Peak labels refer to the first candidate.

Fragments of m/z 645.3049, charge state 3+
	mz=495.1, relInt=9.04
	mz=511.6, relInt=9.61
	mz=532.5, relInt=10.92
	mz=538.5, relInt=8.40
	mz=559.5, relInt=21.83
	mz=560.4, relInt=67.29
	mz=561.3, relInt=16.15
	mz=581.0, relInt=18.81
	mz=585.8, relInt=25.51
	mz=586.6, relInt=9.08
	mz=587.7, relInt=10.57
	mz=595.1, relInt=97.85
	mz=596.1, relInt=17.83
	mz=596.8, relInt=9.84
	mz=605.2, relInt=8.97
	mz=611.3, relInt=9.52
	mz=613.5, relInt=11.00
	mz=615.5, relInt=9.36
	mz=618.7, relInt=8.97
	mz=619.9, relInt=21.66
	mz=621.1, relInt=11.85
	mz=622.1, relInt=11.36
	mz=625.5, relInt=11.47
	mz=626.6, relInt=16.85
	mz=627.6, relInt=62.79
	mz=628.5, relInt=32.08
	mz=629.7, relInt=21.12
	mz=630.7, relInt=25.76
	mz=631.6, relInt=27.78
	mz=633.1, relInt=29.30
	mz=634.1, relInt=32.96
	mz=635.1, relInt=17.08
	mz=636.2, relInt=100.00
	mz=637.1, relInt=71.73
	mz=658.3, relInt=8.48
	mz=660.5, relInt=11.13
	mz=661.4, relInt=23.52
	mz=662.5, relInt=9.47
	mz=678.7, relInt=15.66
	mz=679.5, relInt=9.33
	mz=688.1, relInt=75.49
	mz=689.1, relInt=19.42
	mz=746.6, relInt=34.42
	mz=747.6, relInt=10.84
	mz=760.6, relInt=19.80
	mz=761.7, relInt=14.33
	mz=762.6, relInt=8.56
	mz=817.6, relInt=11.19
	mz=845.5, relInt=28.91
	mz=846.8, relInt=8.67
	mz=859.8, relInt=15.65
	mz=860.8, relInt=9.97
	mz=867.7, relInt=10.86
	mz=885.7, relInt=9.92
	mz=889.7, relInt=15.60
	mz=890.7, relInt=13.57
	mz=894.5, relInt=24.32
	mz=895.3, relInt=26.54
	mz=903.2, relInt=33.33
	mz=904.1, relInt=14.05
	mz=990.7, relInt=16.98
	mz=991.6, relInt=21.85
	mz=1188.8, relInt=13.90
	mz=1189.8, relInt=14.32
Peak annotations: y6 560.4, y8 746.6, y9 817.6, y11^2 538.5, y13^2 660.5, b9^2 559.5, b10^2 595.1, b12^2 688.1, b17^2 894.5, y6+i 561.3, y8+i 747.6
Best match: SEEIREDEEAVSGDAAVK
Match confidence: very likely
Mods: none
Chemical formula: C78H128N22O35
Theoretical neutral mass: 1932.8912 Da
Intensity explained: 27%
Bonds covered: 6 of 17
Measured neutral mass: 1932.893 Da

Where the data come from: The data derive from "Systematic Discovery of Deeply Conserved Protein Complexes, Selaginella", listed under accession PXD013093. Sample from Selaginella moellendorffii. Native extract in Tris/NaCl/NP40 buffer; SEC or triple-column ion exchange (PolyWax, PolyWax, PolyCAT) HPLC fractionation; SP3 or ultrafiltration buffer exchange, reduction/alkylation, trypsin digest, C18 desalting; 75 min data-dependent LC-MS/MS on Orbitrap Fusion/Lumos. Experimental condition: run type: fraction series; material: green tissue; extract: native protein extract, size exclusion chromatography; fraction: SEC fraction 06. Enzyme used for proteolysis: trypsin. Spectrometer: Orbitrap Fusion Lumos. Fragment masses are of low resolution, good to about 0.5 m/z.